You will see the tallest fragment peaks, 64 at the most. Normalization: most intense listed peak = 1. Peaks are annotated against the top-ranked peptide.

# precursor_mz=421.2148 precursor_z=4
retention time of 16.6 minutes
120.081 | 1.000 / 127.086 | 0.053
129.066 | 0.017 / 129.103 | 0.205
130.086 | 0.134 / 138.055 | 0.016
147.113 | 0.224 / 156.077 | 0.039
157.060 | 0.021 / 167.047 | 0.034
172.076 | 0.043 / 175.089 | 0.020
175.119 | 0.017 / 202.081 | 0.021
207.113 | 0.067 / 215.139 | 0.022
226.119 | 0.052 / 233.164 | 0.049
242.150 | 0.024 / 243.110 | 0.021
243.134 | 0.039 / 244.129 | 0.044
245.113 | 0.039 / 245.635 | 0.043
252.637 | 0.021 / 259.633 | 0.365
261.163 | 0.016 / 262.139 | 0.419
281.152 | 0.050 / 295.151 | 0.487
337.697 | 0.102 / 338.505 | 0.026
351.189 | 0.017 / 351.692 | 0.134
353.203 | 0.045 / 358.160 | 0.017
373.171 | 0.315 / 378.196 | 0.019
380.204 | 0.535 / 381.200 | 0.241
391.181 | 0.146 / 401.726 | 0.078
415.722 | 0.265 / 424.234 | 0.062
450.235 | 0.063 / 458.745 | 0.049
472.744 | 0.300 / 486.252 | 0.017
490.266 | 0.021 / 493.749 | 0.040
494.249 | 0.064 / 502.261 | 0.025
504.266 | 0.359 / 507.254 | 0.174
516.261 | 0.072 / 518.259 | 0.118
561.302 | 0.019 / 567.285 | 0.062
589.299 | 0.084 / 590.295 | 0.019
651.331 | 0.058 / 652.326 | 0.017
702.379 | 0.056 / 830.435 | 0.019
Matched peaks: 147.113 is y_1 +K, 262.139 is y_2 +D, 391.181 is y_3 +E, 504.266 is y_4 +I, 252.637 is y_4(2+), 651.331 is y_5 +F, 381.200 is b_3 +RSH, 518.259 is b_4 +H, 259.633 is b_4(2+), 589.299 is b_5 +A, 295.151 is b_5(2+), 702.379 is b_6 +L, 351.692 is b_6(2+), 380.204 is b_7(2+) +G, 830.435 is b_8 +A, 415.722 is b_8(2+), 472.744 is b_9(2+) +N, 516.261 is b_10(2+) +S, 129.103 is y_1-H2O, 130.086 is y_1-NH3, 244.129 is y_2-H2O, 245.113 is y_2-NH3, 373.171 is y_3-H2O, 486.252 is y_4-H2O, 507.254 is b_10-H2O(2+), 353.203 is a_3, 490.266 is a_4, 561.302 is a_5, 129.066 is internal-GA, 202.081 is internal-NS, 215.139 is internal-IE-CO, 242.150 is internal-ALG, 243.110 is internal-GAN, 243.134 is internal-IE, 358.160 is internal-IED, 120.081 is imm(F)
Likeliest peptide: RSHHALGANSFIEDK - confident
Mods: none
Molecular formula: C72H112N24O23
Calculated monoisotopic mass: 1680.8332 Da
Error: -1.9 ppm
Matched intensity: 84%
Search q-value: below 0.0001
Protein's organism: Caulobacter vibrioides
Precursor neutral mass: 1680.830 Da

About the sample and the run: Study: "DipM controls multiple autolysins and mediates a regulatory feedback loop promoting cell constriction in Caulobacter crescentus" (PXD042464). The analysed material came from Caulobacter vibrioides. Sample conditions: strain: NA1000 derivative; material: cells; extract: anti-FLAG co-immunoprecipitation after formaldehyde crosslinking. Protein cleavage by trypsin. Fragmentation by HCD; spectra measured on Q Exactive Plus.